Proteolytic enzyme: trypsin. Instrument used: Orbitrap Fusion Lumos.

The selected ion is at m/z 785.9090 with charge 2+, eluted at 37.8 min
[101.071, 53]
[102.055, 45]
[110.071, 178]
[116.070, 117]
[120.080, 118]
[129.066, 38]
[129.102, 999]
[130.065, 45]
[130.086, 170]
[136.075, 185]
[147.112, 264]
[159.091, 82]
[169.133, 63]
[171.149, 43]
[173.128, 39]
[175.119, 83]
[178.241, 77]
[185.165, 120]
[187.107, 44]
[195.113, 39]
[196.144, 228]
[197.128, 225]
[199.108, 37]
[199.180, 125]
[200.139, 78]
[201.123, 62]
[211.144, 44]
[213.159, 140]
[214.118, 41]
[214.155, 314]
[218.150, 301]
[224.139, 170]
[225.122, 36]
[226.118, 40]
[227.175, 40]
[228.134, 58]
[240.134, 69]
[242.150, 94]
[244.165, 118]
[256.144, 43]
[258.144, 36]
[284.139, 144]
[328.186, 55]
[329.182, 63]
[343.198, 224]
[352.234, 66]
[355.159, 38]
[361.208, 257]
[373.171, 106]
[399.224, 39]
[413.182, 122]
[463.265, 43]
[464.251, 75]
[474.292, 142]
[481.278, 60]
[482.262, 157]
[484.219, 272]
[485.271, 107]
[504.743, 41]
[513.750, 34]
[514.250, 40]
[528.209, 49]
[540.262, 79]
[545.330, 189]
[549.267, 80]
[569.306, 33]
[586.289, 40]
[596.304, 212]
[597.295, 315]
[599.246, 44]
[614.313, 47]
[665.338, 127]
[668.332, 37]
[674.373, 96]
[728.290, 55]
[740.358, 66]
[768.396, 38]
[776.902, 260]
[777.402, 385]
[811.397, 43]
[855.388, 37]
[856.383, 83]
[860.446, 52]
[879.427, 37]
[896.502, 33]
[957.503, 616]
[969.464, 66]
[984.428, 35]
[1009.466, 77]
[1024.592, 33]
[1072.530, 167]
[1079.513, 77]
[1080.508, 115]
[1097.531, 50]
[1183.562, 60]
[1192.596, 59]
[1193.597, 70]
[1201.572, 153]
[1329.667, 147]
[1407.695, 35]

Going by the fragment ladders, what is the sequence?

Given a precursor m/z of 785.9090 and a charge of 2+, the neutral mass equals 1569.803 Da.

We read the y series from the C-terminus, starting from water plus a proton (19.018):
y1 147.112: +128.094 = K
y2 218.150: +71.038 = A
y3 361.208: +143.058 = E(+14.02)
y4 474.292: +113.084 = L/I
y5 545.330: +71.038 = A
y6 674.373: +129.043 = E
y7 860.446: +186.073 = W
y8 957.503: +97.057 = P
y9 1072.530: +115.027 = D
y10 1201.572: +129.042 = E
y11 1329.667: +128.095 = K
What is left from the last y ion to MH+: 241.14 = possibly L/I + Q (order not shown)

Take a proton (1.007) as the start and read the b series from the N-terminus:
b2 242.150: +241.143 = possibly L/I + Q (order not shown)
b? 614.313: +372.163 = tentatively W + W
b? 1097.531: +483.218 = an open gap

Result: {241.143}KEDPWEALE(+14.02)AK, incomplete where a mass is shown. Any L could be I.

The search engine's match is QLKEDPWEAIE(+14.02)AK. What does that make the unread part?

Gap 241.143 -> QL (241.143)
Peptide mass: 1569.804 Da (calculated).

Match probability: 90%
Interpreted peaks:
a1 101.071
imm E 102.055
y1-H2O 129.102
y1-NH3 130.086
y1 147.112
imm W 159.091
y2-H2O 200.139
y2-NH3 201.123
a2 214.155
y2 218.150
b2-H2O 224.139
b2-NH3 225.122
int KE-H2O 240.134
b2 242.150
int PW-CO 256.144
int KE 258.144
int PW 284.139
int AIE(+14.02) 328.186
y3-H2O 343.198
b3-H2O 352.234
int KED-H2O 355.159
y3 361.208
int KED 373.171
int AIE(+14.02)A 399.224
int PWE 413.182
y4 474.292
b4-H2O 481.278
b4-NH3 482.262
int PWEA 484.219
b8-H2O^2+ 504.743
b8^2+ 513.750
b8^2+ iso1 514.250
int EDPW 528.209
b9-H2O^2+ 540.262
y5 545.330
b9^2+ 549.267
b5-H2O 596.304
b5 614.313
y11^2+ 665.338
b11-H2O^2+ 668.332
y6 674.373
int PWEAIE(+14.02) 740.358
prec-H2O^2+ 776.902
prec-NH3^2+ 777.402
y7 860.446
y8 957.503
b8-NH3 1009.466
y9 1072.530
b9-H2O 1079.513
b9-NH3 1080.508
b9 1097.531
y10-H2O 1183.562
b10-H2O 1192.596
b10-H2O iso1 1193.597
y10 1201.572
y11 1329.667